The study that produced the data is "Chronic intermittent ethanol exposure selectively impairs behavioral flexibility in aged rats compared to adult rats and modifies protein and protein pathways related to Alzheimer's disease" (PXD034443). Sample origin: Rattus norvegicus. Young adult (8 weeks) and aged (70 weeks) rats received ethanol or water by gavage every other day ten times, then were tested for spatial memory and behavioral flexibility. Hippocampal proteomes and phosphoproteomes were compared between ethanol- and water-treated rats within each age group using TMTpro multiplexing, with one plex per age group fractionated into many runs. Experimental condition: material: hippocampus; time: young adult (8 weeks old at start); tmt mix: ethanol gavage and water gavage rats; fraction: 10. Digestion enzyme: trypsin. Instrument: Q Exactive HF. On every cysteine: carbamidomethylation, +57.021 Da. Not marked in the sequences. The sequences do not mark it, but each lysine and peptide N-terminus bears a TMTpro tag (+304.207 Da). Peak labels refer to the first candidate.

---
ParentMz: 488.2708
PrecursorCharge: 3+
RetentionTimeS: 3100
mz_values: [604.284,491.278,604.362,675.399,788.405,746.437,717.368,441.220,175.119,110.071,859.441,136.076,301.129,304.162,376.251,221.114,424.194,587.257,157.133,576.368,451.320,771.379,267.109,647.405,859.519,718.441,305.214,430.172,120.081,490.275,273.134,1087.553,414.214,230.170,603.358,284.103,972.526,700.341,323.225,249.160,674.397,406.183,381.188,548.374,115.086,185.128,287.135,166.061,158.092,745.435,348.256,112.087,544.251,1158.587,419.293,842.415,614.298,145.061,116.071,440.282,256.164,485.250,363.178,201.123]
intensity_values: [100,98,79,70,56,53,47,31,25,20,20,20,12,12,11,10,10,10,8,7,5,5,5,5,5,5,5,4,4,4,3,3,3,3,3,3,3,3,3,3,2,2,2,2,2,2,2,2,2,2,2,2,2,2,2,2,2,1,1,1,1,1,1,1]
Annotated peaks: y1 = 175.12, y2 = 304.16, y3 = 441.22, y3^2 = 221.11, y4 = 604.28, y5 = 717.37, y6 = 788.41, y7 = 859.44, y8 = 972.53, y9 = 1087.55, b1 = 376.25, b2 = 491.28, b3 = 604.36, b4 = 675.40, b5 = 746.44, b6 = 859.52, y1-NH3 = 158.09, y2-NH3 = 287.14, y3-NH3 = 424.19, y4-NH3 = 587.26, y5-NH3 = 700.34, y6-NH3 = 771.38, y7-NH3 = 842.42, a1 = 348.26, a3 = 576.37, a4 = 647.41, a5 = 718.44, internal LA-CO = 157.13, internal LA = 185.13, internal LAA = 256.16, internal HE = 267.11, internal YH-CO = 273.13, internal YH = 301.13, internal IYH = 414.21, internal YHE = 430.17, internal AIYH = 485.25, immonium H = 110.07, immonium R-NH3 = 112.09, immonium Y = 136.08, cleaved tag = 305.21
Interpretation: ADLAAIYHER - 99%
Modifications: only the fixed ones
Formula: C59[13C]7H104N16[15N]2O19
Cleavages seen: 9 of 9
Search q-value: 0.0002
Source protein: Glycerophosphocholine cholinephosphodiesterase ENPP6 (Enpp6, B0BND0)
Measured neutral mass: 1461.791 Da